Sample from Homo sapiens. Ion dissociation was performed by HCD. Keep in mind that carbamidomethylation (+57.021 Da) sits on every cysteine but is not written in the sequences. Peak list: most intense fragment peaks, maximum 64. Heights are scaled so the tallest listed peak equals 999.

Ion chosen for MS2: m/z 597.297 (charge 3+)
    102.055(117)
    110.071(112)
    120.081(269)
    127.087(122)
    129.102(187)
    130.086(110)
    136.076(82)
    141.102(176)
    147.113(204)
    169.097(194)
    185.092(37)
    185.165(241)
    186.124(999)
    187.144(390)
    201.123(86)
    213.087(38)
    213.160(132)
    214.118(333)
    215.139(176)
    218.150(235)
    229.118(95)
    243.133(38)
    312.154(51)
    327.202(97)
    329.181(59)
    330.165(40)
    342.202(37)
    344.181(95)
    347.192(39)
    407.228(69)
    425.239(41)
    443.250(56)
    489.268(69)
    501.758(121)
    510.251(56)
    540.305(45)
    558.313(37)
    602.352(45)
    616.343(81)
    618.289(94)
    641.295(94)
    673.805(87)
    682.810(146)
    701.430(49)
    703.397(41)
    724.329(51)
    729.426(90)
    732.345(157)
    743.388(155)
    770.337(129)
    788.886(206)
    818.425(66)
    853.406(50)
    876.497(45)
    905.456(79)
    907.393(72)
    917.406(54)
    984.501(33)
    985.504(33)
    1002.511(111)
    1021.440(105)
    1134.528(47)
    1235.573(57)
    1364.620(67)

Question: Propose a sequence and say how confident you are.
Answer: NVLVETLNHEMYEAK, 99%

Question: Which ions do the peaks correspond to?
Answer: 147.113 -> y1; 218.150 -> y2; 347.192 -> y3; 510.251 -> y4; 641.295 -> y5; 770.337 -> y6; 907.393 -> y7; 1021.440 -> y8; 1134.528 -> y9; 1235.573 -> y10; 618.289 -> y10++; 1364.620 -> y11; 682.810 -> y11++; 732.345 -> y12++; 788.886 -> y13++; 214.118 -> b2; 327.202 -> b3; 129.102 -> y1-H2O; 130.086 -> y1-NH3; 201.123 -> y2-NH3; 329.181 -> y3-H2O; 330.165 -> y3-NH3; 673.805 -> y11-H2O++; 186.124 -> a2; 185.165 -> internal VL-CO; 187.144 -> internal TL-CO; 213.160 -> internal VL; 215.139 -> internal TL; 229.118 -> internal VE; 342.202 -> internal LVE; 344.181 -> internal ETL; 443.250 -> internal LVET; 102.055 -> Imm-E; 110.071 -> Imm-H; 136.076 -> Imm-Y

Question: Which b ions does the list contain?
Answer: b2 and b3.